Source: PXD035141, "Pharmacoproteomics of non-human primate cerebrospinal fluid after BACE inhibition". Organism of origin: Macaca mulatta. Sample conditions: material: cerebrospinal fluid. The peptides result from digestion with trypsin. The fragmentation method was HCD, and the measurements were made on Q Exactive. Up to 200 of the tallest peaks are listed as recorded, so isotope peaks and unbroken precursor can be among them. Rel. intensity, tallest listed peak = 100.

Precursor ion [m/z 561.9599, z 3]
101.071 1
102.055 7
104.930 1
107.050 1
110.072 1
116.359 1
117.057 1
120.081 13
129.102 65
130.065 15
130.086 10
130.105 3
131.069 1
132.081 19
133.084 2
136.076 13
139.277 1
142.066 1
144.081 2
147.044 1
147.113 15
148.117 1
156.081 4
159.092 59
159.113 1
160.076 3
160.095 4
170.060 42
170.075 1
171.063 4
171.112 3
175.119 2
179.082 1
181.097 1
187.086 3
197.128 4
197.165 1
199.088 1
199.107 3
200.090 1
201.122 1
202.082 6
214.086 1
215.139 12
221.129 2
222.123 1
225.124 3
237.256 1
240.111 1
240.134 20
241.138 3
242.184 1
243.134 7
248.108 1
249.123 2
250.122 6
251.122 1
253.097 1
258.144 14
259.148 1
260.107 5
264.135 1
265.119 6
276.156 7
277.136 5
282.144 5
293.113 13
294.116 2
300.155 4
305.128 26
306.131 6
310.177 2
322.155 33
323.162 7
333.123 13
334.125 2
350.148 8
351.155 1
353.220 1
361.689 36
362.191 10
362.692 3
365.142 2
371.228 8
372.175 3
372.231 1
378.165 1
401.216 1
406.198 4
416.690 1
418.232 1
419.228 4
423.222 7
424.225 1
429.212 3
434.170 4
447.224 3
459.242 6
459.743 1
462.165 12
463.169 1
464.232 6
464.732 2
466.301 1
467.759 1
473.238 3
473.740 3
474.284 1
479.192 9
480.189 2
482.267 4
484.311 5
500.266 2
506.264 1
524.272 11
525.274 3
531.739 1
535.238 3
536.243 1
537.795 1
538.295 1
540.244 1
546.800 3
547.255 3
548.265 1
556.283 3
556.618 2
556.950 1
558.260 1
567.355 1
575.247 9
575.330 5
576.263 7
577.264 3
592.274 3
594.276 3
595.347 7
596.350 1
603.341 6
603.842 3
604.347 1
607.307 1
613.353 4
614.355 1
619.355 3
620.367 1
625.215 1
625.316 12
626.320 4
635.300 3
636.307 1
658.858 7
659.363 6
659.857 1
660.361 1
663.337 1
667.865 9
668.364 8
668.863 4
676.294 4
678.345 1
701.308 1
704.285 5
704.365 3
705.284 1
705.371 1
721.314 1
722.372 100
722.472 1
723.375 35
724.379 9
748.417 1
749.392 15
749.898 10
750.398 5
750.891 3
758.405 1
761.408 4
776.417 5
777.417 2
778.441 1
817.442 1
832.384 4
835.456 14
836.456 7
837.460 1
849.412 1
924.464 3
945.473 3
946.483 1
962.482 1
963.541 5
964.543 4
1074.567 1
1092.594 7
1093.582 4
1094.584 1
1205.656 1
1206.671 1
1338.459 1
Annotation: 147.11 y1 +K, 276.16 y2 +E, 423.22 y3 +F, 524.27 y4 +T, 625.32 y5 +T, 722.37 y6 +P, 361.69 y6²⁺, 835.46 y7 +I, 418.23 y7²⁺, 963.54 y8 +K, 1092.59 y9 +E, 546.80 y9²⁺, 603.34 y10²⁺ +I, 667.87 y11²⁺ +E, 749.39 y12²⁺ +Y, 350.15 b2 +WY, 479.19 b3 +E, 592.27 b4 +I, 721.31 b5 +E, 849.41 b6 +K, 962.48 b7 +I, 129.10 y1-H2O, 130.09 y1-NH3, 258.14 y2-H2O, 406.20 y3-NH3, 506.26 y4-H2O, 607.31 y5-H2O, 704.37 y6-H2O, 817.44 y7-H2O, 1074.57 y9-H2O, 537.80 y9-H2O²⁺, 538.30 y9-NH3²⁺, 658.86 y11-H2O²⁺, 832.38 b6-NH3, 416.69 b6-NH3²⁺, 945.47 b7-NH3, 473.24 b7-NH3²⁺, 322.16 a2, 556.28 precursor-NH3³⁺, 171.11 PT-CO internal, 181.10 PT-H2O internal, 199.11 PT internal, 215.14 EI-CO internal, 221.13 TF-CO internal, 225.12 EI-H2O internal, 242.18 KI internal, 243.13 EI internal, 249.12 TF internal, 265.12 YE-CO internal, 282.14 PTT-H2O internal, 293.11 YE internal, 300.16 PTT internal, 353.22 IEK-H2O internal, 371.23 IEK internal, 372.18 EIE internal, 378.17 TFE internal, 447.22 PTTF internal, 484.31 IEKI internal, 535.24 YEIE internal, 576.26 PTTFE internal, 102.06 imm(E), 120.08 imm(F), 136.08 imm(Y), 159.09 imm(W), 130.11 y1-H2O isotope, 148.12 y1 isotope, 160.10 imm(W) isotope, 259.15 y2-H2O isotope, 294.12 YE internal isotope, 351.16 b2 isotope, 362.19 y6²⁺ isotope, 362.69 y6²⁺ 2nd isotope, 372.23 IEK internal isotope, 424.23 y3 isotope, 473.74 b7-NH3²⁺ isotope, 525.27 y4 isotope, 536.24 YEIE internal isotope, 556.62 precursor-NH3³⁺ isotope, 556.95 precursor-NH3³⁺ 2nd isotope, 577.26 PTTFE internal isotope, 603.84 y10²⁺ isotope, 604.35 y10²⁺ 2nd isotope, 626.32 y5 isotope, 659.36 y11-H2O²⁺ isotope, 668.36 y11²⁺ isotope, 668.86 y11²⁺ 2nd isotope, 705.37 y6-H2O isotope, 723.38 y6 isotope, 724.38 y6 2nd isotope, 749.90 y12²⁺ isotope, 750.40 y12²⁺ 2nd isotope, 836.46 y7 isotope, 837.46 y7 2nd isotope, 946.48 b7-NH3 isotope, 964.54 y8 isotope
Likeliest peptide: WYEIEKIPTTFEK (99%)
PTMs: none
Elemental formula: C81H118N16O23
Monoisotopic mass: 1682.8556 Da
Mass error: +1.4 ppm
Intensity explained: 67%
Bond coverage: 12 of 12
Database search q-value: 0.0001
Protein match: Apolipoprotein D (APOD, F7FST1)
Position in protein: 46-58
Organism: Macaca mulatta
Neutral mass: 1682.858 Da